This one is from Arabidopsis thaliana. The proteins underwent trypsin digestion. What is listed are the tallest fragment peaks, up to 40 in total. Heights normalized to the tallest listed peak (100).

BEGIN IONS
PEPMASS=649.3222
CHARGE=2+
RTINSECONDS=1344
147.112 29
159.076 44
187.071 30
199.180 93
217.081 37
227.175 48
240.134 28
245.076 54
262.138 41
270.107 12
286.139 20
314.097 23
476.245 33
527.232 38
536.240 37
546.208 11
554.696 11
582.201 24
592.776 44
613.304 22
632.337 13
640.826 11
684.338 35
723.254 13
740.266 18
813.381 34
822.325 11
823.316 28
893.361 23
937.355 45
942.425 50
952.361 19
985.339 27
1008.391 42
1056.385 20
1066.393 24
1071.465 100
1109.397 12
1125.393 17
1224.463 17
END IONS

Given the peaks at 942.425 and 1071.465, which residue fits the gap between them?
Gap 129.040: glutamate (E), residue mass 129.043.

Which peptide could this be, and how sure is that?
LLEEEAHSNQK [99%]

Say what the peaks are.
  147.112 y1
  199.180 a2
  227.175 b2
  476.245 y4
  527.232 y9-H2O++
  536.240 y9++
  592.776 y10++
  613.304 y5
  684.338 y6
  813.381 y7
  942.425 y8
  1071.465 y9

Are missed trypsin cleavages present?
Missed cleavages: none.

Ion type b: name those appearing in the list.
b2.

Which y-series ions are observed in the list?
y1, y4, y5, y6, y7, y8, y9 and y10.